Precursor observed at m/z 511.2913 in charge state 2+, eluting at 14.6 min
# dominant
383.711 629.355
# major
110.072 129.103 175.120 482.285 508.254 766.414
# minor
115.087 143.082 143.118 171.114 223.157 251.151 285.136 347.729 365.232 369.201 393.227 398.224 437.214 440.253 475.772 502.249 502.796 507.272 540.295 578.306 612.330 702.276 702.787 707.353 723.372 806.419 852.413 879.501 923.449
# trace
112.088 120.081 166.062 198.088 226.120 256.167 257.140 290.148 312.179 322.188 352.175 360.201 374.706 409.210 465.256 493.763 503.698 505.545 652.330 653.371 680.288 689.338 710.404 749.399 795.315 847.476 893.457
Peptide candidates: {"AALHFLGHR": 0.99}
PTMs: none | Elemental formula: C47H72N16O10 | Mass error: +6.2 ppm | Explained intensity: 67% | Protein's organism: Nitratidesulfovibrio vulgaris | Precursor neutral mass: 1020.568 Da | Order taken from the database: none
Ions assigned:
- y_5, 629.355
- y_6++, 383.711
- y_6, 766.414
- immonium H, 110.072
- y_4, 482.285
- y_1, 175.120
- y_7++, 440.253
- y_3, 369.201
- a_4, 365.232
- b_4, 393.227
- y_8++, 475.772
- b_5, 540.295
- y_7, 879.501
- int LH, 251.151
- b_2, 143.082
- int HF, 285.136
- a_2, 115.087
- int LH-CO, 223.157
- y_5-NH3, 612.330
- immonium F, 120.081
- int HF-CO, 257.140
- b_3, 256.167
- y_2, 312.179
- b_7, 710.404
- y_4-NH3, 465.256
- immonium R-NH3, 112.088
- int ALH, 322.188
- y_3-NH3, 352.175
Probably mixed in: VAEATAAFDK/2 at m/z 511.76, with b_2 171.114, y_3 409.210, y_6 652.330, y_7 723.372, y_8 852.413, y_9 923.449

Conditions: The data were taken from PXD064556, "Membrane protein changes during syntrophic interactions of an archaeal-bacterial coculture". The study covers Nitratidesulfovibrio vulgaris str. Hildenborough and Methanococcus maripaludis S2. Sample details: material: whole cells; medium: CCMA medium, anaerobic, 37 °C; time: stationary phase. Digested with trypsin. Fragment spectra were generated by HCD and measured on Orbitrap Exploris 480.